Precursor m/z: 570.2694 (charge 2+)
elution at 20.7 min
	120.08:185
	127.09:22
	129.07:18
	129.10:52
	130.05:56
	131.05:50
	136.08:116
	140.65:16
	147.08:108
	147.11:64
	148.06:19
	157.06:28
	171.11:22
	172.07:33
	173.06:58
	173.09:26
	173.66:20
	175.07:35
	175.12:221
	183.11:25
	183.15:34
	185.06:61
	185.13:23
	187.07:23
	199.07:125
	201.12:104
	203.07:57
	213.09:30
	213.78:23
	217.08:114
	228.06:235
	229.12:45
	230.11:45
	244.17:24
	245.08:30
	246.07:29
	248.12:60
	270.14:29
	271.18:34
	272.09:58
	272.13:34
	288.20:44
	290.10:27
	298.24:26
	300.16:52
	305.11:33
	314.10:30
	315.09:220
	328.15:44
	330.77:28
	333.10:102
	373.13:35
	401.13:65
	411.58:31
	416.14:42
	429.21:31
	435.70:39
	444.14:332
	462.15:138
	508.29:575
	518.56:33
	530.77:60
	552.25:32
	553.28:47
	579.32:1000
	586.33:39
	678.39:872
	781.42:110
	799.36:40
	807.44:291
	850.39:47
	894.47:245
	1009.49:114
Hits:
1. (+43.01)-SDSEVAGYIR (0.99)
PTMs: carbamylation on the N-terminus
Formula: C47H74N14O19
Precursor error: -1.1 ppm
Backbone bonds with an ion: 8 of 9
Measured neutral mass: 1138.524 Da
Residues the ladder does not order: G7-Y8
Fragment assignments:
m/z 129.07: AG internal
m/z 131.05: b1
m/z 136.08: imm Y
m/z 171.11: VA internal
m/z 175.07: DS-CO internal
m/z 175.12: y1
m/z 185.06: DS-H2O internal
m/z 199.07: SE-H2O internal
m/z 201.12: EV-CO internal
m/z 203.07: DS internal
m/z 217.08: SE internal
m/z 228.06: b2-H2O
m/z 229.12: EV internal
m/z 246.07: b2
m/z 271.18: y2-NH3
m/z 288.20: y2
m/z 300.16: EVA internal
m/z 305.11: a3
m/z 315.09: b3-H2O
m/z 333.10: b3
m/z 444.14: b4-H2O
m/z 462.15: b4
m/z 508.29: y4
m/z 579.32: y5
m/z 678.39: y6
m/z 807.44: y7
m/z 894.47: y8
m/z 1009.49: y9

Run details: The sample under study is from Homo sapiens. The proteins underwent trypsin digestion. Fragmentation was carried out by HCD.